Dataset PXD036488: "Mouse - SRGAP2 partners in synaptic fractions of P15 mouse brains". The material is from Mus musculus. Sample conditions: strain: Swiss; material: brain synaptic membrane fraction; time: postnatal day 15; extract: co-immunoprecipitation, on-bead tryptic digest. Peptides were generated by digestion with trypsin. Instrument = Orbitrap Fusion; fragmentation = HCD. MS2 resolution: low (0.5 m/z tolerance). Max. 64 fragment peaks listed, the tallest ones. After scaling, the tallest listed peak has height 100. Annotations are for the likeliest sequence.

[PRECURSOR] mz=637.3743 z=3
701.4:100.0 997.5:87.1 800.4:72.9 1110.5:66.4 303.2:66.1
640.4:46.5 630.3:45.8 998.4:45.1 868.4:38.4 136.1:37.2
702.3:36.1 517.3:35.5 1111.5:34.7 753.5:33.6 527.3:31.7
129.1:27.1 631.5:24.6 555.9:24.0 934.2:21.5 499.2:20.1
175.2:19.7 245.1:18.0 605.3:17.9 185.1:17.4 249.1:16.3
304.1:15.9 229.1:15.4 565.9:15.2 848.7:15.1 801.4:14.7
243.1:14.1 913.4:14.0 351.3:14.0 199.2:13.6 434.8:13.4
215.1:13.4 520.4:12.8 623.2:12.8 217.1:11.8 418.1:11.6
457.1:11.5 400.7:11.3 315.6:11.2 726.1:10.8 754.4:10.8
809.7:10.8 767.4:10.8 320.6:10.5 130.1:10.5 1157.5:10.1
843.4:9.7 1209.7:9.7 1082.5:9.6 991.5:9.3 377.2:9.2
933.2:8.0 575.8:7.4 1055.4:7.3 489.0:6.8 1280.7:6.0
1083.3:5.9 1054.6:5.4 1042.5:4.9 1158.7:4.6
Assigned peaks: 129.1 (a1), 175.2 (y1), 303.2 (y2), 315.6 (y5++), 320.6 (b5++), 351.3 (y6++), 377.2 (b6++), 400.7 (y7++), 418.1 (y3), 434.8 (b7++), 457.1 (y8++), 499.2 (b8++ or y4-H2O), 517.3 (y4), 527.3 (b4), 555.9 (b9++), 605.3 (b10++), 630.3 (y5), 631.5 (prec-H2O+++), 640.4 (b5), 701.4 (y6), 702.3 (y6 isotope), 753.5 (b6), 754.4 (b6 isotope), 800.4 (y7), 801.4 (y7 isotope), 868.4 (b7 or b15++), 913.4 (y8), 997.5 (b8), 998.4 (b8 isotope), 1042.5 (y9), 1110.5 (b9), 1111.5 (b9 isotope), 1157.5 (y10), 1158.7 (y10 isotope), 1209.7 (b10), 1280.7 (b11)
Peptide candidates:
1. REQLLLDELVALVDKR | firm
PTMs: none
Calculated mass: 1909.0997 Da
Intensity explained: 74%
Bonds covered: 12 of 15
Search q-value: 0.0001
Taxon: Mus musculus
Neutral mass: 1909.101 Da
Stretches of unproven order: R1-L4